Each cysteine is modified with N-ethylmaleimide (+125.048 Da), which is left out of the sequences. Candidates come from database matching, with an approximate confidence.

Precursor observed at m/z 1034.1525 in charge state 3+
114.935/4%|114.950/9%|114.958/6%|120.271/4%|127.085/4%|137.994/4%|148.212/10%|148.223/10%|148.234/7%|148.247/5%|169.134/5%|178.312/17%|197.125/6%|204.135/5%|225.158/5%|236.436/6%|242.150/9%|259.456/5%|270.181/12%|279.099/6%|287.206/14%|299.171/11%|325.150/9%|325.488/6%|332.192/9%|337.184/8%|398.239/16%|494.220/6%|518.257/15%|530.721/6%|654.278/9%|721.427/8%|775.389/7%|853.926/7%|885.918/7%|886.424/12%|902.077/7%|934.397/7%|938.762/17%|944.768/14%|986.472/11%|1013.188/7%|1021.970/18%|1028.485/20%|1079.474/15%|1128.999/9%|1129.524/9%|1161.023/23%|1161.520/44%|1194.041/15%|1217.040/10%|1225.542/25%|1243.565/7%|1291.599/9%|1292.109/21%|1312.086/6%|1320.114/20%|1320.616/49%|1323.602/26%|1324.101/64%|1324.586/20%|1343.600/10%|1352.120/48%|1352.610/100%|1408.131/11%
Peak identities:
- y(2), 204.135
- y(3), 332.192
- y(5), 518.257
- y(12)^2, 654.278
- y(16)^2, 885.918
- y(19)^2, 1021.970
- y(21)^2, 1161.023
- y(22)^2, 1225.542
- y(24)^2, 1323.602
- y(25)^2, 1352.120
- b(3), 270.181
- b(4), 398.239
- b(24)^2, 1292.109
- b(25)^2, 1320.616
- y(16)-CH4SO^2, 853.926
- y(22)-NH3^2, 1217.040
- y(24)-CH4SO^2, 1291.599
- y(25)-CH4SO^2, 1320.114
- y(25)-NH3^2, 1343.600
- p-NH3^3, 1028.485
- int. GLQ, 299.171
- y(16)^2+i, 886.424
- y(21)^2+i, 1161.520
- y(24)^2+i, 1324.101
- y(25)^2+i, 1352.610
Leading candidate: VGLQGPVEYDASNPRPLPM[+15.9949]EGETEGEQGK
Probability: 0.99
Modifications: oxidation on M19; Monoisotopic mass: 3099.4455 Da; Matched intensity: 63%; Backbone bonds with an ion: 12 of 28

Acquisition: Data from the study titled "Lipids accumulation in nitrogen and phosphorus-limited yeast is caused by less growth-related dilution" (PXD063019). The study's record names Yarrowia lipolytica and Rhodotorula toruloides. Recorded for this sample: strain: IFO0880; material: cells; method: label-free data-dependent acquisition, Orbitrap Fusion Lumos. Peptides were produced with trypsin as the protease. Frag. method: HCD.